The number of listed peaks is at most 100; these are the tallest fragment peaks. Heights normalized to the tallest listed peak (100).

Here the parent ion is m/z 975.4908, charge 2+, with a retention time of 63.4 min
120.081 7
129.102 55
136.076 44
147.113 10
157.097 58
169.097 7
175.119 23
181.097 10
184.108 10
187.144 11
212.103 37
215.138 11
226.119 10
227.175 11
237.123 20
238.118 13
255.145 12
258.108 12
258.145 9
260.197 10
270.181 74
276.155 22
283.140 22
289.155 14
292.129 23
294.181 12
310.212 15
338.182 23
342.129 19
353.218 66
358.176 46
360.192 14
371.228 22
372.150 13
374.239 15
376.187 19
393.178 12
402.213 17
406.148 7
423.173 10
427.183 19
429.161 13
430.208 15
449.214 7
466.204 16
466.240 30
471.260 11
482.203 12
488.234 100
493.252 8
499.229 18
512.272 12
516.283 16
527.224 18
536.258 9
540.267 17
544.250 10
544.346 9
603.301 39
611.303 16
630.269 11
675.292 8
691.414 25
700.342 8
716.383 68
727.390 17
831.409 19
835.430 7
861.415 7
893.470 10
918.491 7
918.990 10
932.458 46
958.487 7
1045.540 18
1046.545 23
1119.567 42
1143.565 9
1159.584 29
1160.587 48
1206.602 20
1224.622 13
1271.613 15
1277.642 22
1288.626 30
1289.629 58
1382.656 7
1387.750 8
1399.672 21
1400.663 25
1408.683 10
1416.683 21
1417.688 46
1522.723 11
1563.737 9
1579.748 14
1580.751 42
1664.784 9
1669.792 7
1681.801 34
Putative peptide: (carb)-ILTYQENLTDLHQYR - 99%
Bonds covered: 14 of 14 | From protein: Inositol polyphosphate-4-phosphatase type I A (INPP4A, Q96PE3) | Taxon: Homo sapiens | Residues the ladder does not order: none
Ion assignments: 175.12: y1, 338.18: y2, 466.24: y3, 603.30: y4, 716.38: y5, 831.41: y6, 932.46: y7, 1045.54: y8, 1159.58: y9, 1288.63: y10, 1416.68: y11, 1579.75: y12, 157.10: b1, 270.18: b2, 371.23: b3, 1119.57: b9, 449.21: y3-NH3, 353.22: b3-H2O, 516.28: b4-H2O, 129.10: a1, 372.15: internal-QEN, 393.18: internal-TYQ, 136.08: immonium Y, 1046.55: y8 M+1

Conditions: Species sampled: Homo sapiens. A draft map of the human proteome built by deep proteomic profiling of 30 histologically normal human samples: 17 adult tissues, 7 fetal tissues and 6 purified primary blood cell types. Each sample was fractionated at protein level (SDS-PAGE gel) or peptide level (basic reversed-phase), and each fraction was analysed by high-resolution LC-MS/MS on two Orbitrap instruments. Conditions of this sample: clinical group: histologically normal; time: adult; material: CD4+ T cells; extract: basic reversed-phase peptide fractionation; method: basic reversed-phase fractionation, LTQ Orbitrap Elite; fraction: 22. Acquired with HCD fragmentation.